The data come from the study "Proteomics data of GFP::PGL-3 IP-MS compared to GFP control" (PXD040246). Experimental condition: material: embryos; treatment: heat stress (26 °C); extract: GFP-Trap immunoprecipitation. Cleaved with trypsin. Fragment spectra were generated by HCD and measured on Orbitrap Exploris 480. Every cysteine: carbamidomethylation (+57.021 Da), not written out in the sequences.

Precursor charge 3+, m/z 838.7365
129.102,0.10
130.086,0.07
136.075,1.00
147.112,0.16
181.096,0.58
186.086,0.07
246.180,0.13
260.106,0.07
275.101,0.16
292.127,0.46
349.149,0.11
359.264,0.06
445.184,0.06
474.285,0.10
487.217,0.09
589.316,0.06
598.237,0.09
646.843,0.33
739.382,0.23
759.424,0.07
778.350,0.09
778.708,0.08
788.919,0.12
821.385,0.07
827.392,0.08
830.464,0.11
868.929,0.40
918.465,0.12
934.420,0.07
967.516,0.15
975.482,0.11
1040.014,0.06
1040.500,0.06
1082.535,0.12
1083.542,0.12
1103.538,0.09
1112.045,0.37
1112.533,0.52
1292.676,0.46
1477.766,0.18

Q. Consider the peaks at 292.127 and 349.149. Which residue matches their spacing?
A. The match is glycine (G): gap 57.022, residue mass 57.021.

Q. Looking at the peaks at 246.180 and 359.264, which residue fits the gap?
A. That is a gap of 113.084, so it matches leucine or isoleucine (L/I) (residue mass 113.084).

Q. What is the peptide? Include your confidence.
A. YQGSENVCVGQPIDHAAVDDIVK
Estimated confidence: 0.99

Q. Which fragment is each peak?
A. 129.10 (y1-H2O); 130.09 (y1-NH3); 136.08 (imm. Y); 147.11 (y1); 186.09 (internal QG); 246.18 (y2); 260.11 (internal VC); 275.10 (b2-NH3); 292.13 (b2); 349.15 (b3); 359.26 (y3); 445.18 (internal CVGQ); 474.29 (y4); 589.32 (y5); 646.84 (y12²⁺); 739.38 (y14²⁺); 759.42 (y7); 788.92 (y15²⁺); 830.46 (y8); 868.93 (y16²⁺); 918.47 (y17²⁺); 967.52 (y9); 975.48 (y18²⁺); 1040.01 (y19²⁺); 1082.54 (y10); 1083.54 (y20²⁺); 1103.54 (y21-NH3²⁺); 1112.05 (y21²⁺); 1292.68 (y12); 1477.77 (y14)